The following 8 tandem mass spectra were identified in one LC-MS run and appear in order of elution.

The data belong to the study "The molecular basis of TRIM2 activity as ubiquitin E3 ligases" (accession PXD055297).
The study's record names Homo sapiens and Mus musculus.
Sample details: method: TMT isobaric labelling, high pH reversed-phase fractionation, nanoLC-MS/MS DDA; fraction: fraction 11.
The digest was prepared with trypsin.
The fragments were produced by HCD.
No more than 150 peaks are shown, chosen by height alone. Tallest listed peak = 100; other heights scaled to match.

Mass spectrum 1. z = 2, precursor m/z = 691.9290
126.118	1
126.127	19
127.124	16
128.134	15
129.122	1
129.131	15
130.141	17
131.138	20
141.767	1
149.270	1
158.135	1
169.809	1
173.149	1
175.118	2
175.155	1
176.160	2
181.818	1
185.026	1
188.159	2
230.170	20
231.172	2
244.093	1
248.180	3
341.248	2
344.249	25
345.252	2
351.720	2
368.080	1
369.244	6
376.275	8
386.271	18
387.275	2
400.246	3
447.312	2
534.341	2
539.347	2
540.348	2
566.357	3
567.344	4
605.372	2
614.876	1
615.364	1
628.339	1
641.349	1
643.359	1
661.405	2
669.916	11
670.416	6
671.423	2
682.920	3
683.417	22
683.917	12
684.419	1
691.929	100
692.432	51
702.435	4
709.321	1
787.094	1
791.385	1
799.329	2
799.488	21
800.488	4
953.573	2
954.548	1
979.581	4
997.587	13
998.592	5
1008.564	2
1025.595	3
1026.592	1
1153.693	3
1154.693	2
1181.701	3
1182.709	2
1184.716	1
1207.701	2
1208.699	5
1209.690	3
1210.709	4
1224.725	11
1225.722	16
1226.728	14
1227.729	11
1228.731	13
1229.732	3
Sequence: [TMT6plex]-RPTPPASAK[TMT6plex] [secure]
Mods: a TMT 6/10/11-plex tag on the N-terminus and a TMT 6/10/11-plex tag on K9 | Explained intensity: 68% | Bonds covered: 6 of 8 | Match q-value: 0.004
Peak assignments: reporter = 126.118, reporter = 126.127, reporter = 127.124, reporter = 128.134, reporter = 129.131, reporter = 130.141, reporter = 131.138, tag ion = 230.170, tag ion isotope = 231.172, y5(2+) = 351.720, y1 = 376.275, b1 = 386.271, b1 isotope = 387.275, y6(2+) = 400.246, y2 = 447.312, y3 = 534.341, b3-H2O = 566.357, b3-NH3 = 567.344, p-H2O(2+) = 682.920, p-NH3(2+) = 683.417, p-NH3(2+) isotope = 683.917, p-NH3(2+) 2nd isotope = 684.419, p(2+) = 691.929, p(2+) isotope = 692.432, y5 = 702.435, y6 = 799.488, y6 isotope = 800.488, y8-H2O = 979.581, y8 = 997.587, y8 isotope = 998.592

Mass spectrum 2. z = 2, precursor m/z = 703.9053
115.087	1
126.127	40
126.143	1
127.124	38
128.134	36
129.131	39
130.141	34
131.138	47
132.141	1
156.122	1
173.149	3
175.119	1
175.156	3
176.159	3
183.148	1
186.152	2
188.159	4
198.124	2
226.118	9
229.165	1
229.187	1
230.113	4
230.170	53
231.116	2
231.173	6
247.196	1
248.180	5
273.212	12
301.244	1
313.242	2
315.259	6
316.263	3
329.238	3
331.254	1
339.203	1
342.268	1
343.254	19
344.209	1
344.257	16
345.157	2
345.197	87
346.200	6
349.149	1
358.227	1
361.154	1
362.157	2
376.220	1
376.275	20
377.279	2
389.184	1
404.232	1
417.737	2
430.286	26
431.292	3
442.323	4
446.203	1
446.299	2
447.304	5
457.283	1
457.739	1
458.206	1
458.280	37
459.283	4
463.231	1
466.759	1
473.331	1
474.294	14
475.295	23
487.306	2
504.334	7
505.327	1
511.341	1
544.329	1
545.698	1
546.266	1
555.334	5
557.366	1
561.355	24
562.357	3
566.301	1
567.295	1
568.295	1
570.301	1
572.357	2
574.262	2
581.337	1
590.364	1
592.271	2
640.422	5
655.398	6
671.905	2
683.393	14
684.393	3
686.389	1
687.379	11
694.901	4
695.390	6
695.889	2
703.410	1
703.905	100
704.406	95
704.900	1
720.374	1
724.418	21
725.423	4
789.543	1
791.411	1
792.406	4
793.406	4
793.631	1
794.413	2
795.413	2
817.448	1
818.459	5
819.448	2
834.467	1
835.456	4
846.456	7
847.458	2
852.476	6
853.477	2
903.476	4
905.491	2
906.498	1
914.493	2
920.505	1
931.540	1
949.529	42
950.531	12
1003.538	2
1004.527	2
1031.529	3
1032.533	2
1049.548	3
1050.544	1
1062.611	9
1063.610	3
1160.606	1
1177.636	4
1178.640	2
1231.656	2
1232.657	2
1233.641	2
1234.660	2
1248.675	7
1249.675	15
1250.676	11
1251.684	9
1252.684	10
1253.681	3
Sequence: [TMT6plex]-DLPQYGQK[TMT6plex] [secure]
Mods: a TMT 6/10/11-plex tag on the N-terminus and a TMT 6/10/11-plex tag on K8 | Explained intensity: 75% | Bonds covered: 7 of 7 | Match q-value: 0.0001
Peak assignments: reporter = 126.127, reporter = 127.124, reporter = 128.134, reporter = 129.131, reporter = 130.141, reporter = 131.138, reporter isotope = 132.141, int. PQ-CO = 198.124, int. PQ = 226.118, tag ion = 230.170, tag ion isotope = 231.173, int. LPQ = 339.203, b1 = 345.197, b1 isotope = 346.200, int. QYG = 349.149, y1 = 376.275, y1 isotope = 377.279, int. PQY = 389.184, a2 = 430.286, a2 isotope = 431.292, int. PQYG = 446.203, b2 = 458.280, b2 isotope = 459.283, y6-NH3(2+) = 466.759, y2-NH3 = 487.306, y2 = 504.334, y3-NH3 = 544.329, b3 = 555.334, y3 = 561.355, y3 isotope = 562.357, int. PQYGQ = 574.262, a4 = 655.398, b4 = 683.393, b4 isotope = 684.393, p-H2O(2+) = 694.901, p-NH3(2+) = 695.390, p-NH3(2+) isotope = 695.889, p(2+) = 703.905, p(2+) isotope = 704.406, y4 = 724.418, y4 isotope = 725.423, a5 = 818.459, y5-NH3 = 835.456, b5 = 846.456, b5 isotope = 847.458, y5 = 852.476, y5 isotope = 853.477, b6 = 903.476, y6 = 949.529, y6 isotope = 950.531, a7 = 1003.538, b7 = 1031.529, b7 isotope = 1032.533, y7 = 1062.611, y7 isotope = 1063.610

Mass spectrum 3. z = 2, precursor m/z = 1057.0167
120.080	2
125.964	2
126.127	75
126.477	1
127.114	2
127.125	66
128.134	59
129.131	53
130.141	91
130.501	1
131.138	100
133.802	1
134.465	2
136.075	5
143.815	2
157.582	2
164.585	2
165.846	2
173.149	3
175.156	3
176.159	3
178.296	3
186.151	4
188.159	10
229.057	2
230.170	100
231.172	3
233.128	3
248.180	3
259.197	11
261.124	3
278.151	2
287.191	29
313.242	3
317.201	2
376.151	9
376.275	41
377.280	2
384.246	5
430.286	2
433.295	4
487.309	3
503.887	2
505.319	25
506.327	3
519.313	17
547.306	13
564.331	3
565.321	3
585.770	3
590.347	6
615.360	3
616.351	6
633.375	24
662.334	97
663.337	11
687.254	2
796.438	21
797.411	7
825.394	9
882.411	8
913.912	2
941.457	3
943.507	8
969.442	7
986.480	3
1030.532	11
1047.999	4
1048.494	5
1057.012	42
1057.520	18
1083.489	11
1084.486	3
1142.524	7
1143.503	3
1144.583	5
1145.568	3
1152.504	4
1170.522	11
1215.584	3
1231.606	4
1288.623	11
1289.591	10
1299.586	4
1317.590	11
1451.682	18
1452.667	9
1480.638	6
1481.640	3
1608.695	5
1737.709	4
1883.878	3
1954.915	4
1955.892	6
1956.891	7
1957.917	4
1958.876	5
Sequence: [TMT6plex]-GPYDYGSNSFYQEK[TMT6plex] [secure]
Mods: a TMT 6/10/11-plex tag on the N-terminus and a TMT 6/10/11-plex tag on K14 | Explained intensity: 89% | Bonds covered: 13 of 13 | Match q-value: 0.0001
Peak assignments: imm(F) = 120.080, reporter = 126.127, reporter = 127.125, reporter = 128.134, reporter = 129.131, reporter = 130.141, reporter = 131.138, imm(Y) = 136.075, tag ion = 230.170, tag ion isotope = 231.172, int. PY-CO = 233.128, a1 = 259.197, int. PY = 261.124, b1 = 287.191, int. PYD = 376.151, y1 = 376.275, y1 isotope = 377.280, b2 = 384.246, y2-H2O = 487.309, y2 = 505.319, a3 = 519.313, b3 = 547.306, y3-H2O = 615.360, y3-NH3 = 616.351, y3 = 633.375, b4 = 662.334, b4 isotope = 663.337, y4 = 796.438, b5 = 825.394, b6 = 882.411, y13(2+) = 913.912, a7 = 941.457, y5 = 943.507, b7 = 969.442, y6 = 1030.532, p-H2O(2+) = 1047.999, p-H2O(2+) isotope = 1048.494, p(2+) = 1057.012, p(2+) isotope = 1057.520, b8 = 1083.489, b8 isotope = 1084.486, a9 = 1142.524, y7 = 1144.583, b9-H2O = 1152.504, b9 = 1170.522, y8 = 1231.606, y9 = 1288.623, a10 = 1289.591, b10-H2O = 1299.586, b10 = 1317.590, y10 = 1451.682, a11 = 1452.667, b11 = 1480.638, b11 isotope = 1481.640, b12 = 1608.695

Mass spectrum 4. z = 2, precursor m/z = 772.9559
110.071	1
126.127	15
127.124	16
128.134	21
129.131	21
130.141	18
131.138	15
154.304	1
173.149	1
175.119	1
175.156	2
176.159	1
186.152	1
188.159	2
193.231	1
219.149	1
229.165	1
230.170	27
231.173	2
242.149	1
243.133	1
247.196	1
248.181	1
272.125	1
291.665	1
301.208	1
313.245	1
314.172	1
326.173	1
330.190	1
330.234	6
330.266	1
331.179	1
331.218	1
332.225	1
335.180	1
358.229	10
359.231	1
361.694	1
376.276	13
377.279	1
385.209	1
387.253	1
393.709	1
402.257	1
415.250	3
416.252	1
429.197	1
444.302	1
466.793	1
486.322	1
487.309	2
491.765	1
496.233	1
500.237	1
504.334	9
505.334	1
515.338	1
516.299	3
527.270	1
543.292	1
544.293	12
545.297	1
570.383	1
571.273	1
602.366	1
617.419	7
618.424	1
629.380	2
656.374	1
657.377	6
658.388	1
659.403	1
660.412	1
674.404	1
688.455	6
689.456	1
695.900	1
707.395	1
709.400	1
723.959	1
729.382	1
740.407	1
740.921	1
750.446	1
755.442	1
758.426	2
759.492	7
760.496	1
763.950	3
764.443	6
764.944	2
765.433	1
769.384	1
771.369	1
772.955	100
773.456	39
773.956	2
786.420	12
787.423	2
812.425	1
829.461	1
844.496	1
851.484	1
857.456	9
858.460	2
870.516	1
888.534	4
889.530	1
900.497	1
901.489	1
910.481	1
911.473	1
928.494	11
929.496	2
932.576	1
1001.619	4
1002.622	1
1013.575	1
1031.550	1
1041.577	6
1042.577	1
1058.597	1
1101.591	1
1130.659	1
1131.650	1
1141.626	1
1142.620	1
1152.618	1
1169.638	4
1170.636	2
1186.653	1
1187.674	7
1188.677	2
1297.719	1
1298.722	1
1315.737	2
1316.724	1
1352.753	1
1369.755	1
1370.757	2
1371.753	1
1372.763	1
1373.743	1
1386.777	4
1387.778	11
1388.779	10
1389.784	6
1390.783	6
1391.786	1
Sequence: [TMT6plex]-QGELEAALQK[TMT6plex] [secure]
Mods: a TMT 6/10/11-plex tag on the N-terminus and a TMT 6/10/11-plex tag on K10 | Explained intensity: 84% | Bonds covered: 9 of 9 | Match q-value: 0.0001
Peak assignments: reporter = 126.127, reporter = 127.124, reporter = 128.134, reporter = 129.131, reporter = 130.141, reporter = 131.138, tag ion = 230.170, tag ion isotope = 231.173, int. LQ = 242.149, int. EL = 243.133, int. EAA = 272.125, int. LEA = 314.172, a1 = 330.234, b1 = 358.229, b1 isotope = 359.231, y1 = 376.276, y1 isotope = 377.279, int. LEAA = 385.209, a2 = 387.253, b2 = 415.250, b2 isotope = 416.252, int. GELE = 429.197, y2-H2O = 486.322, y2-NH3 = 487.309, y2 = 504.334, y2 isotope = 505.334, a3 = 516.299, b3-NH3 = 527.270, b3 = 544.293, b3 isotope = 545.297, y3 = 617.419, y3 isotope = 618.424, a4 = 629.380, b4 = 657.377, y4 = 688.455, y4 isotope = 689.456, a5 = 758.426, y5 = 759.492, y5 isotope = 760.496, p-H2O(2+) = 763.950, p-NH3(2+) = 764.443, p-NH3(2+) isotope = 764.944, p(2+) = 772.955, p(2+) isotope = 773.456, p(2+) 2nd isotope = 773.956, b5 = 786.420, b5 isotope = 787.423, a6 = 829.461, b6 = 857.456, b6 isotope = 858.460, y6 = 888.534, y6 isotope = 889.530, a7 = 900.497, b7-H2O = 910.481, b7-NH3 = 911.473, b7 = 928.494, b7 isotope = 929.496, y7 = 1001.619, y7 isotope = 1002.622, b8 = 1041.577, b8 isotope = 1042.577, y8 = 1130.659, b9-NH3 = 1152.618, b9 = 1169.638, b9 isotope = 1170.636, y9 = 1187.674, y9 isotope = 1188.677

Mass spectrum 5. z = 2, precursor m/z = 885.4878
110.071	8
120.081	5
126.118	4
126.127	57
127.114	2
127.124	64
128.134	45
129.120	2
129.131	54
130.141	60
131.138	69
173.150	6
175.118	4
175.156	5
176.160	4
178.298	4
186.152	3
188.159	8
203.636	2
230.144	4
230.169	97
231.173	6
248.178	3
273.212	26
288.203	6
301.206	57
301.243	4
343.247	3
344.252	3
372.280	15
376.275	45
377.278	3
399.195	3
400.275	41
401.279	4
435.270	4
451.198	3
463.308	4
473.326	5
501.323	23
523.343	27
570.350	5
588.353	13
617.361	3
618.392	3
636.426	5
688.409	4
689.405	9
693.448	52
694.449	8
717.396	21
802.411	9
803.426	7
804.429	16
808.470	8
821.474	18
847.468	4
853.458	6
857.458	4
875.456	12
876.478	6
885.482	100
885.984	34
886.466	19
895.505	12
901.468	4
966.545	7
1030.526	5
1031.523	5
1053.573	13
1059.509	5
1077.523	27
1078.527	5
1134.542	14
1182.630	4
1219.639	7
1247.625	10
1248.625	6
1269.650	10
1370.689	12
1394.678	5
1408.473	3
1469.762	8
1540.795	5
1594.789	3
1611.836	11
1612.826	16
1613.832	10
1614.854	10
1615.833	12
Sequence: [TMT6plex]-AVTSESASDGLFK[TMT6plex] [secure]
Mods: a TMT 6/10/11-plex tag on the N-terminus and a TMT 6/10/11-plex tag on K13 | Explained intensity: 82% | Bonds covered: 12 of 12 | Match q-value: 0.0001
Peak assignments: imm(F) = 120.081, reporter = 126.118, reporter = 126.127, reporter = 127.124, reporter = 128.134, reporter = 129.131, reporter = 130.141, reporter = 131.138, tag ion = 230.169, tag ion isotope = 231.173, a1 = 273.212, b1 = 301.206, a2 = 372.280, y1 = 376.275, y1 isotope = 377.278, b2 = 400.275, b2 isotope = 401.279, a3 = 473.326, b3 = 501.323, y2 = 523.343, b4-H2O = 570.350, b4 = 588.353, y3 = 636.426, a5 = 689.405, y4 = 693.448, y4 isotope = 694.449, b5 = 717.396, b6 = 804.429, y5 = 808.470, a7 = 847.468, b7-H2O = 857.458, b7 = 875.456, p-H2O(2+) = 876.478, p(2+) = 885.482, p(2+) isotope = 885.984, y6 = 895.505, y7 = 966.545, y8 = 1053.573, b9-H2O = 1059.509, b9 = 1077.523, b9 isotope = 1078.527, b10 = 1134.542, a11 = 1219.639, b11 = 1247.625, b11 isotope = 1248.625, y10 = 1269.650, y11 = 1370.689, y12 = 1469.762

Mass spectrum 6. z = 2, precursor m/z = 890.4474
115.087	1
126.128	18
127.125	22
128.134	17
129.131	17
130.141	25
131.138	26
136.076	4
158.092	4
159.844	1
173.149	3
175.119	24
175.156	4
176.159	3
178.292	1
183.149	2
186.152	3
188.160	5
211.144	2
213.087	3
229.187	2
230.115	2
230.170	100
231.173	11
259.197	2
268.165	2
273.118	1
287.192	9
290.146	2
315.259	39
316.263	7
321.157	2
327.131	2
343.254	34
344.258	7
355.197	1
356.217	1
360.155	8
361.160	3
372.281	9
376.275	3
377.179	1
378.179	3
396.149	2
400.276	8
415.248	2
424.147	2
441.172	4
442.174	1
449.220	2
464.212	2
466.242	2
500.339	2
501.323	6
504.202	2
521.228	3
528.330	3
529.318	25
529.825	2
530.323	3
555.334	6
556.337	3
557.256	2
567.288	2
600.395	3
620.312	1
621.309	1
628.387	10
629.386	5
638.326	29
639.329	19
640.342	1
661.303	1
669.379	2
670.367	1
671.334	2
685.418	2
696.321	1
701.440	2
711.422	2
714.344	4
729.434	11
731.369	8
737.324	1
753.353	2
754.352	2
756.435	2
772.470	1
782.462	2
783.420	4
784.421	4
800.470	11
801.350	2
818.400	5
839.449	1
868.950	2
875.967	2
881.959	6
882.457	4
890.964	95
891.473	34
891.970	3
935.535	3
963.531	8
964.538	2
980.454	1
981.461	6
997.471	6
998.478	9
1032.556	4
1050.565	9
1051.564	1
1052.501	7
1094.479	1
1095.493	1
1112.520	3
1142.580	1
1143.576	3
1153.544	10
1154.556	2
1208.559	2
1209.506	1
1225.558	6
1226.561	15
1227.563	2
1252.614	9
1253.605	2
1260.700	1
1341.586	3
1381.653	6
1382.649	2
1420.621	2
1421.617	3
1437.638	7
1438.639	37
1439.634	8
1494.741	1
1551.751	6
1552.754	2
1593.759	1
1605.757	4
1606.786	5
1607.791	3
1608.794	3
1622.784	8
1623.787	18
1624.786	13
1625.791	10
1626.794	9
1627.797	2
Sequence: [TMT6plex]-IPDNNPFDATAGYR [secure]
Mods: a TMT 6/10/11-plex tag on the N-terminus | Explained intensity: 44% | Bonds covered: 9 of 13 | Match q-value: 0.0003
Peak assignments: reporter = 126.128, reporter = 127.125, reporter = 128.134, reporter = 129.131, reporter = 130.141, reporter = 131.138, imm(Y) = 136.076, y1-NH3 = 158.092, y1 = 175.119, int. TAG = 230.115, tag ion = 230.170, tag ion isotope = 231.173, a1 = 315.259, a1 isotope = 316.263, y2-NH3 = 321.157, int. PDN = 327.131, b1 = 343.254, b1 isotope = 344.258, int. PFD = 360.155, int. PFD isotope = 361.160, y7(2+) = 377.179, y3-NH3 = 378.179, int. PDNN = 441.172, int. PDNN isotope = 442.174, y4 = 466.242, b3 = 555.334, b3 isotope = 556.337, y5 = 567.288, y6-H2O = 620.312, y6 = 638.326, y6 isotope = 639.329, b4 = 669.379, y7 = 753.353, y7 isotope = 754.352, b5 = 783.420, y9-NH3 = 980.454, y9 = 997.471, y11 = 1225.558, y13-NH3 = 1420.621, y13-NH3 isotope = 1421.617, y13 = 1437.638

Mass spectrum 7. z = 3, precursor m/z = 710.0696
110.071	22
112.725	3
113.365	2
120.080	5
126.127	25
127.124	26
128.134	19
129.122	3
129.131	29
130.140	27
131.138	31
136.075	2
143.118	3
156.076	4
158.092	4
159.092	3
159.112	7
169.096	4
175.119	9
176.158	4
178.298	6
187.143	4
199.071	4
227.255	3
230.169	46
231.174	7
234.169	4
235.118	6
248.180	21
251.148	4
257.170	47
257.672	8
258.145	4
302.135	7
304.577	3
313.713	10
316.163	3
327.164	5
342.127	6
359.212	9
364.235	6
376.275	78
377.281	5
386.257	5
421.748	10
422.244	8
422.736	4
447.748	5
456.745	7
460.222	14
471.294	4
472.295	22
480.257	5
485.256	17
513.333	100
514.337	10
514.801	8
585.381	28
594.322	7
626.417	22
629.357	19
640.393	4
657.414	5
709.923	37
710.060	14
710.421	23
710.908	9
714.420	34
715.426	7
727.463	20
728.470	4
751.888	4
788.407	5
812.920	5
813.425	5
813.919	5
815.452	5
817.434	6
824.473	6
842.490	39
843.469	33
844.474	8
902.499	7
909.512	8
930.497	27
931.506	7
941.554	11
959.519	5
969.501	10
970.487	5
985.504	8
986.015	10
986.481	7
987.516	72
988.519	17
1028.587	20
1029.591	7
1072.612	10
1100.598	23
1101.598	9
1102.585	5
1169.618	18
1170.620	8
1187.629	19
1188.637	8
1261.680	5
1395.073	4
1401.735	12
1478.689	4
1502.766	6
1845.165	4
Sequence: [TMT6plex]-ELLEESGLSVDTLHK[TMT6plex] [secure]
Mods: a TMT 6/10/11-plex tag on the N-terminus and a TMT 6/10/11-plex tag on K15 | Explained intensity: 74% | Bonds covered: 14 of 14 | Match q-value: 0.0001
Peak assignments: imm(H) = 110.071, reporter = 126.127, reporter = 127.124, reporter = 128.134, reporter = 129.131, reporter = 130.140, reporter = 131.138, tag ion = 230.169, tag ion isotope = 231.174, int. LH = 251.148, y2(2+) = 257.170, y2(2+) isotope = 257.672, int. SGL = 258.145, int. SVD = 302.135, y3(2+) = 313.713, b1 = 359.212, y4(2+) = 364.235, y1 = 376.275, y1 isotope = 377.281, y5(2+) = 421.748, b2 = 472.295, int. LLEE = 485.256, y2 = 513.333, y2 isotope = 514.337, y7(2+) = 514.801, b3 = 585.381, y3 = 626.417, b4 = 714.420, b4 isotope = 715.426, y4 = 727.463, y4 isotope = 728.470, y5-H2O = 824.473, y5 = 842.490, b5 = 843.469, b5 isotope = 844.474, a6 = 902.499, b6 = 930.497, b6 isotope = 931.506, y6 = 941.554, a7 = 959.519, b7-H2O = 969.501, b7 = 987.516, b7 isotope = 988.519, y7 = 1028.587, y7 isotope = 1029.591, a8 = 1072.612, b8 = 1100.598, b8 isotope = 1101.598, b9-H2O = 1169.618, b9-H2O isotope = 1170.620, b9 = 1187.629, b9 isotope = 1188.637, b11 = 1401.735, b12 = 1502.766

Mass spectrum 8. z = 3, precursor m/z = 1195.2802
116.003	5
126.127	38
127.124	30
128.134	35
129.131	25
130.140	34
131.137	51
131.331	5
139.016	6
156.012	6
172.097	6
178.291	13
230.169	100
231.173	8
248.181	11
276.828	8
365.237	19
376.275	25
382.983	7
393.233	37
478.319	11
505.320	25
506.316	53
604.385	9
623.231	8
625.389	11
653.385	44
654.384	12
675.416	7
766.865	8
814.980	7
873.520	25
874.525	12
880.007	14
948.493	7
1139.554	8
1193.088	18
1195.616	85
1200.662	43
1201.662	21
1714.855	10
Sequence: [TMT6plex]-YLFPSEVELDC[Carbamidomethyl]EDEAK[TMT6plex]PETPTAVEK[TMT6plex] [probable]
Mods: a TMT 6/10/11-plex tag on the N-terminus, carbamidomethylation on C11, a TMT 6/10/11-plex tag on K16 and a TMT 6/10/11-plex tag on K25 | Explained intensity: 76% | Bonds covered: 10 of 24 | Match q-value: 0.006
Peak assignments: reporter = 126.127, reporter = 127.124, reporter = 128.134, reporter = 129.131, reporter = 130.140, reporter = 131.137, tag ion = 230.169, tag ion isotope = 231.173, a1 = 365.237, y1 = 376.275, b1 = 393.233, a2 = 478.319, y2 = 505.320, b2 = 506.316, y3 = 604.385, a3 = 625.389, b3 = 653.385, b3 isotope = 654.384, y4 = 675.416, y11(2+) = 814.980, y6 = 873.520, y6 isotope = 874.525, b6-H2O = 948.493, y9 = 1200.662, y9 isotope = 1201.662